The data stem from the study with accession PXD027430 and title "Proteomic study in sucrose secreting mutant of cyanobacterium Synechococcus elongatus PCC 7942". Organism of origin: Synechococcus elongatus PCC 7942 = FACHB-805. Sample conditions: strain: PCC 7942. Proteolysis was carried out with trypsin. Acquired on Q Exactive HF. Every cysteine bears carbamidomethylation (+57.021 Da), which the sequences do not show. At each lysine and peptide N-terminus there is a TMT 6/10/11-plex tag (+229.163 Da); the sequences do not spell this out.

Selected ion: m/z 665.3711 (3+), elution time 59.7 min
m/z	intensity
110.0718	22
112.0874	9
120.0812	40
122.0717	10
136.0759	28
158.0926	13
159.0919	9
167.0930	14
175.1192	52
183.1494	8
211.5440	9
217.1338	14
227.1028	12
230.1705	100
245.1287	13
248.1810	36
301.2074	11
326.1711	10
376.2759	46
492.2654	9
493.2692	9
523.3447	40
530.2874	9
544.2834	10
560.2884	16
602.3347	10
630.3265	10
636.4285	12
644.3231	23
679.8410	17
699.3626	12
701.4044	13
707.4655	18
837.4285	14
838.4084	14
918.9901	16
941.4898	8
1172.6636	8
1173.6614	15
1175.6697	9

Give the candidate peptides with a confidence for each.
NTDRLEEAEALFK, firm

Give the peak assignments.
112.0874: immonium R-NH3
120.0812: immonium F
230.1705: intact tag
376.2759: y1
523.3447: y2
544.2834: b7^2+
560.2884: b3
636.4285: y3
644.3231: b9^2+
679.8410: b10^2+
699.3626: b4-NH3
707.4655: y4
941.4898: b6-NH3

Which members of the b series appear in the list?
b3, b7, b9 and b10.